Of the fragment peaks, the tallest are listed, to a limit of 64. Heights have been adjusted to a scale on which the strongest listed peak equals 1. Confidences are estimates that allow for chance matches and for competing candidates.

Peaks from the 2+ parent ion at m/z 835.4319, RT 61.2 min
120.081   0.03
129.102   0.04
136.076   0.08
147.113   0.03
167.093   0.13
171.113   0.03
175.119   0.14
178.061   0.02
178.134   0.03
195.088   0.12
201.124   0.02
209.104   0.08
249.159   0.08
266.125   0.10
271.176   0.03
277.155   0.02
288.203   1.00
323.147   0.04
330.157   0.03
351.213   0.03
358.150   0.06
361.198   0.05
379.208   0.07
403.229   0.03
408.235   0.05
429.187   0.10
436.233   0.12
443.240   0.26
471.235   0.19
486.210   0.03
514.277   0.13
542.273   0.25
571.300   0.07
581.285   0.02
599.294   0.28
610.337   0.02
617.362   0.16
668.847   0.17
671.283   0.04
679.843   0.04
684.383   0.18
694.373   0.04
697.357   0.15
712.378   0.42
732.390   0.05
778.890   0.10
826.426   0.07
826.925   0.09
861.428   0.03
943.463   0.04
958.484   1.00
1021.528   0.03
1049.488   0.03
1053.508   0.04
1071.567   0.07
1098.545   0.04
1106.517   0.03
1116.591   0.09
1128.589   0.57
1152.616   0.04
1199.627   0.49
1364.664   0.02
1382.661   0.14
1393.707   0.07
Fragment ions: 288.203 [y2], 958.484 [y8], 1128.589 [y10], 1199.627 [y11], 712.378 [b7], 599.294 [b6], 443.240 [a4], 542.273 [b5], 471.235 [b4], 684.383 [a7], 668.847 [y12^2+], 617.362 [y5], 697.357 [y13^2+], 175.119 [y1], 1382.661 [b13], 167.093 [GH-CO internal], 514.277 [a5], 195.088 [GH internal], 778.890 [y14^2+], 429.187 [YGHA internal], 266.125 [GHA internal], 826.925 [p-NH3^2+], 209.104 [HA internal], 136.076 [immonium Y], 249.159 [a2], 1071.567 [y9], 826.426 [p-H2O^2+], 571.300 [a6], 1393.707 [y13], 379.208 [HAGL internal], 358.150 [YGH internal], 732.390 [y6], 323.147 [GHAG internal], 1053.508 [b10], 694.373 [b7-H2O], 861.428 [y7], 171.113 [GL internal], 271.176 [y2-NH3], 403.229 [y3], 277.155 [b2], 581.285 [b6-H2O]
Sequence: IYGHAGLPEDTIDIR
Estimated confidence: near certain, 99%
Modifications: none; Chemical formula: C74H116N20O24; Intensity explained: 89%; Bonds covered: 13 of 14

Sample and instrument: Sample organism: Methylocystis hydrogenophila. Experimental condition: strain: SC2; material: cells. For digestion, trypsin was used. Recorded on Q Exactive.